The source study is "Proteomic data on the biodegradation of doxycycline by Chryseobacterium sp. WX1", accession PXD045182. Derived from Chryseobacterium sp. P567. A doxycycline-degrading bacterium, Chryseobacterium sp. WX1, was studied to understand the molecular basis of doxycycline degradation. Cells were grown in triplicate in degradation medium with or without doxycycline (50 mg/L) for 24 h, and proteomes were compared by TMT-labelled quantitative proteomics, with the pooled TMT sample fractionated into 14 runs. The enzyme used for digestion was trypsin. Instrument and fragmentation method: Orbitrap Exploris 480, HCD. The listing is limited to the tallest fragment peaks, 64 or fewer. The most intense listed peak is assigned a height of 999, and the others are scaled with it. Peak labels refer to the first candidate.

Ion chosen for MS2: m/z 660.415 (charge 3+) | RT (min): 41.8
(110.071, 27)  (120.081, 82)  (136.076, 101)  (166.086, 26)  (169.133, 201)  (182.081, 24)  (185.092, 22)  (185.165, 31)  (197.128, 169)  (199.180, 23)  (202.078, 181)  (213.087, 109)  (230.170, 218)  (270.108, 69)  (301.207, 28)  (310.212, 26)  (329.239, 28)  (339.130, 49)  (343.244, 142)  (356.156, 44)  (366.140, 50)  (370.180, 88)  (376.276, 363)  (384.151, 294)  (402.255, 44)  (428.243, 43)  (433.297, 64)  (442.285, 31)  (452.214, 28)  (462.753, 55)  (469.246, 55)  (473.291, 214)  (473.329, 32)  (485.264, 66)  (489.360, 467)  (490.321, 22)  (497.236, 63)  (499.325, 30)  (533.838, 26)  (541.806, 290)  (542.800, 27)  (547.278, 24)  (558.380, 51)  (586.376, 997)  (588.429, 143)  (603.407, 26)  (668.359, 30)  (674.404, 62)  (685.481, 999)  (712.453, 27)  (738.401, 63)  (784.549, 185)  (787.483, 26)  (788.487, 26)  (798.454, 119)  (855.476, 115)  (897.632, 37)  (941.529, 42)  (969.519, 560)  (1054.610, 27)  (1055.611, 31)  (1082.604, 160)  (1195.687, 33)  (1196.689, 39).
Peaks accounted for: int VP-CO 169.13; int PD-CO 185.09; int VP 197.13; int PD 213.09; tag ion 230.17; int PDG 270.11; b1 301.21; int IVP 310.21; y4++ 343.24; y1 376.28; int PDGN 384.15; b2 402.26; b3 473.29; y2 489.36; int PDGNL 497.24; a4 558.38; b4 586.38; y3 588.43; y4 685.48; y5 784.55; b6 798.45; b7 855.48; y6 897.63; a8 941.53; b8 969.52; a9 1054.61; a9 isotope 1055.61; b9 1082.60; b10 1195.69; b10 isotope 1196.69
Assignment: (+229.16)-ATALPDGNLIVPVIK(+229.16) 99%
Formula: C86[13C]8H161N19[15N]2O24; Monoisotopic mass: 1978.2232 Da; Share of listed intensity explained: 77%; Bond coverage: 13 of 14; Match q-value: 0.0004; Peptide ends: one end was not made by the enzyme; Residues whose order the peaks leave open: P5-D6